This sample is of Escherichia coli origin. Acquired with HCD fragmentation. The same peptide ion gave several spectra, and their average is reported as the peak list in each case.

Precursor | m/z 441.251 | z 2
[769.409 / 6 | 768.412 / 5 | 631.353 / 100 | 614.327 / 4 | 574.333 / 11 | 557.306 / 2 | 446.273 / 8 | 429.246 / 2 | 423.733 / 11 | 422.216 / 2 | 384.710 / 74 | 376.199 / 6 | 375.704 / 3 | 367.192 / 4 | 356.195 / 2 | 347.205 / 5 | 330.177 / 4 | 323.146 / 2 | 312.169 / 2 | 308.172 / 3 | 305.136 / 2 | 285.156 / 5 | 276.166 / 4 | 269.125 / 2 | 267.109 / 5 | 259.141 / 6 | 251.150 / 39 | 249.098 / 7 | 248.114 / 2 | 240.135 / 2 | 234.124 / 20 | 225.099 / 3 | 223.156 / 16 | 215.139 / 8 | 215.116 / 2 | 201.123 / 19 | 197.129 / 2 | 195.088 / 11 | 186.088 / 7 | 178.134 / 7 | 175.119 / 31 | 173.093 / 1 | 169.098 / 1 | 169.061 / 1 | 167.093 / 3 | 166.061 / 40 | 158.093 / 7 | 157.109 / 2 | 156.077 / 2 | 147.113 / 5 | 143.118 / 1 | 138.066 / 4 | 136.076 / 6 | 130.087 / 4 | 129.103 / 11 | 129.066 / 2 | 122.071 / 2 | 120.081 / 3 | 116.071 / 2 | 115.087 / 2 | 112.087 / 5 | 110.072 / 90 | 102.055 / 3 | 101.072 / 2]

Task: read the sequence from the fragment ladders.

The 2+ precursor ion, m/z 441.251, has neutral mass 880.487 Da.

y-ion series, C-terminus onward, starting at 19.018 (water plus a proton):
y1 175.119: +156.101 = R
y2 276.166: +101.047 = T
y3 347.205: +71.039 = A
y4 446.273: +99.068 = V
y5 574.333: +128.060 = Q
y6 631.353: +57.020 = G
y7 768.412: +137.059 = H
MH+ - last y ion: 113.08 = L/I

b series, read from the N-terminus, starting from a proton (1.007):
b2 251.150: +250.143 = maybe H + L/I; order not shown
b3 308.172: +57.022 = G

So the match is IHGQVATR, and its mass works out to 880.488 Da. The mass differences alone cannot distinguish L from I.

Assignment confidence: 0.99
Fragment annotation:
101.072,immonium Q
110.072,immonium H
112.087,immonium R-NH3
157.109,y1-H2O
158.093,y1-NH3
167.093,int(HG-CO)
173.093,int(AT)
175.119,y1
186.088,int(GQ)
195.088,int(HG)
223.156,a2
251.150,b2
259.141,y2-NH3
276.166,y2
285.156,int(GQV)
308.172,b3
323.146,int(HGQ)
330.177,y3-NH3
347.205,y3
356.195,int(GQVA)
375.704,y7-H2O^2
376.199,y7-NH3^2
384.710,y7^2
422.216,int(HGQV)
429.246,y4-NH3
446.273,y4
557.306,y5-NH3
574.333,y5
614.327,y6-NH3
631.353,y6
768.412,y7